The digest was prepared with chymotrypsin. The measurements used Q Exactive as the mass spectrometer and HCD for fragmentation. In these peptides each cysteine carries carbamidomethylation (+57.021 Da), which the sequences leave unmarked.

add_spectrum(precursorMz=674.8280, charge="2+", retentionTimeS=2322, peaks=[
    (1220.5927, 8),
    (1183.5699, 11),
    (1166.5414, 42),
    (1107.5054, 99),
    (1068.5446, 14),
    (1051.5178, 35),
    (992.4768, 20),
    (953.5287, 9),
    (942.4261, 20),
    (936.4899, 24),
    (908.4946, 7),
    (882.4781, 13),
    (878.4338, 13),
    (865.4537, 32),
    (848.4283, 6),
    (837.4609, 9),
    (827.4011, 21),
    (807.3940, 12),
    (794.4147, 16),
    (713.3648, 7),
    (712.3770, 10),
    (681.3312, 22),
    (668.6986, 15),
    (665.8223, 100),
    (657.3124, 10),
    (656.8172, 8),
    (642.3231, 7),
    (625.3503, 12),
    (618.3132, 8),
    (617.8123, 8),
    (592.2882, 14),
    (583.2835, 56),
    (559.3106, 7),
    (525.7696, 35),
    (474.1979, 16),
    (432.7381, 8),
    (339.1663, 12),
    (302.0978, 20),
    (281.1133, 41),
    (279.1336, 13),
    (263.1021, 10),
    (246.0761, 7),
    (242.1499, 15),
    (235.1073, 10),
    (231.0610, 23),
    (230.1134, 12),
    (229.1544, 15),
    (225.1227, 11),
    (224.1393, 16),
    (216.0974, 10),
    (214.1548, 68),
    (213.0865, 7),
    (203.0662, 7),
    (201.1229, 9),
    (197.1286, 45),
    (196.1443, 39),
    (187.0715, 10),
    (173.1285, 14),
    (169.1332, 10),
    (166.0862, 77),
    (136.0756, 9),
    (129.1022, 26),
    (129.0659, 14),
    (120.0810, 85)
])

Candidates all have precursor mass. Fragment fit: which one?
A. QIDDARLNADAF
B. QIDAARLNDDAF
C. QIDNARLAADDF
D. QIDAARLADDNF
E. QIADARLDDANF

Answer: C (QIDNARLAADDF). b and y ions that find a matching peak: 7 for A, 8 for B, 12 for C, 7 for D and 6 for E.

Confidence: very strong
Marked peaks: 120.08 imm. F, 166.09 y1, 187.07 int. AD, 203.07 int. DD-CO, 214.15 a2, 224.14 b2-H2O, 225.12 b2-NH3, 231.06 int. DD, 242.15 b2, 263.10 y2-H2O, 281.11 y2, 302.10 int. ADD, 339.17 b3-H2O, 432.74 b8-H2O²⁺, 525.77 b10-H2O²⁺, 583.28 b11-H2O²⁺, 592.29 b11²⁺, 665.82 p-H2O²⁺, 681.33 b6-NH3, 794.41 b7-NH3, 807.39 y7, 865.45 b8-NH3, 878.43 y8, 882.48 b8, 936.49 b9-NH3, 992.48 y9, 1051.52 b10-NH3, 1068.54 b10, 1107.51 y10, 1166.54 b11-NH3, 1183.57 b11, 1220.59 y11